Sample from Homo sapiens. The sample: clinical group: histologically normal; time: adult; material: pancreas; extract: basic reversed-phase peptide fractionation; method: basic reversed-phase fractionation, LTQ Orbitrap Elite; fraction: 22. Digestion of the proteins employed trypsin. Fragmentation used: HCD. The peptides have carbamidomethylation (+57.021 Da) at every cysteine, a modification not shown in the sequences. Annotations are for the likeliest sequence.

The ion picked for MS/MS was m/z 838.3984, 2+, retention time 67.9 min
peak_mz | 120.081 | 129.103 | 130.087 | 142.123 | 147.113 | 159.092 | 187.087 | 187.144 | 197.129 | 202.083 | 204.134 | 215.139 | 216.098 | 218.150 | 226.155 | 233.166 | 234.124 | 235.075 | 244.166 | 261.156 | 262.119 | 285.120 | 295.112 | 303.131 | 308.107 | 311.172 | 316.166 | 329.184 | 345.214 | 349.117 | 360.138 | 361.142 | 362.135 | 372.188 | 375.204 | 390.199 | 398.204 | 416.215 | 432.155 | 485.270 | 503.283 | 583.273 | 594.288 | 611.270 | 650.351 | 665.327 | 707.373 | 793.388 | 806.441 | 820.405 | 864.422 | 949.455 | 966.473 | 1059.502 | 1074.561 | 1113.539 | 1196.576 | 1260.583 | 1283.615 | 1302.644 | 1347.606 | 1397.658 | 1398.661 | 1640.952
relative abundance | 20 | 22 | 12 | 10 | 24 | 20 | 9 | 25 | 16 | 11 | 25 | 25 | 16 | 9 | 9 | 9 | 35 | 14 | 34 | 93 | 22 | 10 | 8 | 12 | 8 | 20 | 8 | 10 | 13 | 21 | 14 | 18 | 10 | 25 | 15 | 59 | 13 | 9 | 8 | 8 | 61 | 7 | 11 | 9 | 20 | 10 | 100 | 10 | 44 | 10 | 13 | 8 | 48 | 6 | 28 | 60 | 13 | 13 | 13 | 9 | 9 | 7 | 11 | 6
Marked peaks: 707.373 y(7) | 261.156 y(3) | 503.283 y(5) | 1113.539 y(10) | 390.199 y(4) | 966.473 y(9) | 806.441 y(8) | 372.188 y(4)-18 | 187.144 a(2) | 215.139 b(2) | 204.134 y(2) | 147.113 y(1) | 129.103 y(1)-18 | 349.117 int(NSM[Oxidation]) | 311.172 b(3)-18 | 120.081 immonium F | 650.351 y(6) | 197.129 b(2)-18 | 216.098 int(TN) | 235.075 int(SM[Oxidation]) | 398.204 b(4)-18 | 1283.615 y(12)-64 | 1196.576 y(11)-64 | 1260.583 y(11) | 130.087 y(1)-17 | 303.131 int(TNS) | 1398.661 y(13)-64 13C | 202.083 int(NS) | 329.184 b(3) | 285.120 int(TNS-18) | 1347.606 y(12) | 416.215 b(4) | 295.112 int(M[Oxidation]F) | 308.107 int(FC) | 485.270 y(5)-18 | 1397.658 y(13)-64
Possible identities: {"ITNSM[Oxidation]FCVGFLEGGK": "99%"}
Chemical formula: C73H114N18O23S2
Bonds covered: 13 of 14
Order taken from the database: I1-T2